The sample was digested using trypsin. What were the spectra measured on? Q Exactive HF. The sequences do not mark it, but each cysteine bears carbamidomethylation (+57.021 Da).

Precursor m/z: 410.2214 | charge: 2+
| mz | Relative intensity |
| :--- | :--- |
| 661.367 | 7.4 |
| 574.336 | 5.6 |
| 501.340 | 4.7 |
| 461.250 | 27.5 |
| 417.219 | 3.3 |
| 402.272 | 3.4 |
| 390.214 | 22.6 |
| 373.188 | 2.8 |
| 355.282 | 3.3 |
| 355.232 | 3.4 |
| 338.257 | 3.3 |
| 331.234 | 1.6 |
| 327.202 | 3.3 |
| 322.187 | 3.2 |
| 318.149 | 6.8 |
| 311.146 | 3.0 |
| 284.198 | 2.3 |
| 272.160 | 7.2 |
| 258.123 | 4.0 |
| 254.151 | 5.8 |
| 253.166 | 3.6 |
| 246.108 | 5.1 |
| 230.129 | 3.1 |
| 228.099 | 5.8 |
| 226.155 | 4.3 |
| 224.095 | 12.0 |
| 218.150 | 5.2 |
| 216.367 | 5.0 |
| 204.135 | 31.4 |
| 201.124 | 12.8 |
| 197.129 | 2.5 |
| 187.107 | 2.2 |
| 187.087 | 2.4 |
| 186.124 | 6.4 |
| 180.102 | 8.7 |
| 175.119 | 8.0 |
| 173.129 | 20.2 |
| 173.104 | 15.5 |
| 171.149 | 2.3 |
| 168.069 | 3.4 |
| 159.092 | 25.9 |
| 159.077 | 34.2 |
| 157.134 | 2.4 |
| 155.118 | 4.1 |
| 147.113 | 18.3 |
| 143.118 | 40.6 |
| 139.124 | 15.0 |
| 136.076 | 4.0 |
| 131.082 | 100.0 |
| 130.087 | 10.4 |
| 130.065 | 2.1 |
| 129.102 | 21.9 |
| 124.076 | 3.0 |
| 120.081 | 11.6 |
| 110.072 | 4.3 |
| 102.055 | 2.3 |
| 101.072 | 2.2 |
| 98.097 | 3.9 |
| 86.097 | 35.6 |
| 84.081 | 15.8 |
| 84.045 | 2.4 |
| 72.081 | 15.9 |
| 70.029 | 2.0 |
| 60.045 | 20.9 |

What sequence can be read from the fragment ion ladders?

The precursor, m/z 410.2214 with charge state 2+, has neutral mass 818.428 Da.

Reading the y ions from the C-terminus, with water plus a proton (19.018) as the start:
y1 147.113: +128.095 = K
y2 204.135: +57.022 = G
y3 390.214: +186.079 = W
y4 461.250: +71.036 = A
y5 574.336: +113.086 = L/I
y6 661.367: +87.031 = S
Last y ion to MH+: 158.07 = a gap consistent with A + S, or G + T

b-ion series, N-terminus onward, starting at 1.007 (a proton):
b2 159.077: +158.070 = a gap consistent with A + S, or G + T
b3 246.108: +87.031 = S

These steps get as far as (158.070 Da)SLAWGK, leaving the gaps open. L stands for leucine or isoleucine, which have the same mass.

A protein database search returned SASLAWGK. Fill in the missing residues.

Gap 158.070 -> SA (158.069)
The whole peptide comes to 818.429 Da, against 818.428 measured.

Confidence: firm
Assignments: 147.11 -> y1, 204.14 -> y2, 390.21 -> y3, 461.25 -> y4, 574.34 -> y5, 661.37 -> y6, 159.08 -> b2, 246.11 -> b3, 129.10 -> y1-H2O, 130.09 -> y1-NH3, 186.12 -> y2-H2O, 187.11 -> y2-NH3, 373.19 -> y3-NH3, 228.10 -> b3-H2O, 60.05 -> a1, 131.08 -> a2, 173.13 -> internal SL-CO, 201.12 -> internal SL, 230.13 -> internal AW-CO, 254.15 -> internal ASL-H2O, 258.12 -> internal AW, 272.16 -> internal ASL, 84.08 -> immonium K-NH3, 86.10 -> immonium L/I, 159.09 -> immonium W